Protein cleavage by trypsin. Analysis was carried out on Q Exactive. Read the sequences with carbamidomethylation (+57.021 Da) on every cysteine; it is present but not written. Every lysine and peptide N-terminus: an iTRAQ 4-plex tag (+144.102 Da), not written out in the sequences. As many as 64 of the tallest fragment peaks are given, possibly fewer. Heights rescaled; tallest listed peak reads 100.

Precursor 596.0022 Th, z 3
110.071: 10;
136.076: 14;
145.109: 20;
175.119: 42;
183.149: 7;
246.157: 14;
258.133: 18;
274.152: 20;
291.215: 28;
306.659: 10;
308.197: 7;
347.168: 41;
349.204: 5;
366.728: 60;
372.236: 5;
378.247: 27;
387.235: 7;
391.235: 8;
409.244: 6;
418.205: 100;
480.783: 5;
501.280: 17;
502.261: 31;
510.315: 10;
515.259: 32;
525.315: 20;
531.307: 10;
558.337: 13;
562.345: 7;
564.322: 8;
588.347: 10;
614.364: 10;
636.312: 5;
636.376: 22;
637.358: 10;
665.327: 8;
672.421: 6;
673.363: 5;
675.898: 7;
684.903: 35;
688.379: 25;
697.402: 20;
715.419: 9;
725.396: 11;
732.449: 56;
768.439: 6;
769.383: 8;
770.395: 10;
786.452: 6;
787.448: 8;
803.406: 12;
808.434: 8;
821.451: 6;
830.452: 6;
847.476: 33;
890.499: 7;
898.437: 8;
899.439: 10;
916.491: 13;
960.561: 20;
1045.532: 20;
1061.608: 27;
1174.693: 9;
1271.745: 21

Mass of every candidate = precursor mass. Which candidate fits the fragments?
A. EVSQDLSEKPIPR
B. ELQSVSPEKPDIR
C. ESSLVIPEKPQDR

C (ESSLVIPEKPQDR). Totals of matched b and y ions: 2 for A, 3 for B and 10 for C.

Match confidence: 0.95
Annotation: cleaved tag 145.11, y1 175.12, a1 246.16, y4^2 258.13, b1 274.15, y3 418.21, y4 515.26, b9^2 636.38, b10-H2O^2 675.90, b10^2 684.90, y5 787.45, y6 916.49, b9 1271.75